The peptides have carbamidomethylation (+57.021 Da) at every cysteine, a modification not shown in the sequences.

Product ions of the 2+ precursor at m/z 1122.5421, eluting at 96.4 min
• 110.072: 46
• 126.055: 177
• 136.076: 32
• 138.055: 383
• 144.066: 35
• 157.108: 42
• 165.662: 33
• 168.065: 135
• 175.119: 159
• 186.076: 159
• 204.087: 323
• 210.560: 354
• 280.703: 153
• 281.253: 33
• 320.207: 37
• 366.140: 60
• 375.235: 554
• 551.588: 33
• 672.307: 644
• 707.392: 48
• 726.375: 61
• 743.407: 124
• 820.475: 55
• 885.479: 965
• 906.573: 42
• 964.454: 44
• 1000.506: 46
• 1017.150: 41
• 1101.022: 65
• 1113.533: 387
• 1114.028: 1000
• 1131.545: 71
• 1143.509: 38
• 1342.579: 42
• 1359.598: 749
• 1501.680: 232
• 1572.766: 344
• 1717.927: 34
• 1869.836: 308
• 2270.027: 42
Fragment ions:
175.119  y(1)
375.235  y(3)
743.407  y(7)
885.479  y(9)
1000.506  y(10)
1131.545  y(11)
1572.766  y(15)
672.307  b(7)
1113.533  b(11)
1359.598  b(13)
1501.680  b(15)
1869.836  b(19)
157.108  y(1)-H2O
726.375  y(7)-NH3
1342.579  b(13)-NH3
1114.028  parent-NH3++
Putative peptide: RGQTGGDVNVEMDAAPGVDLSR
Conf.: probable, 90%
PTMs: none | Elemental formula: C90H150N30O35S | Explained intensity: 70% | Cleavages seen: 7 of 21 | Protein: Keratin, type I cytoskeletal 16 (KRT16, P08779) | Residues: 263-284 | Taxon: Homo sapiens | Measured neutral mass: 2243.070 Da

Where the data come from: Species: Homo sapiens. Fragmentation | HCD.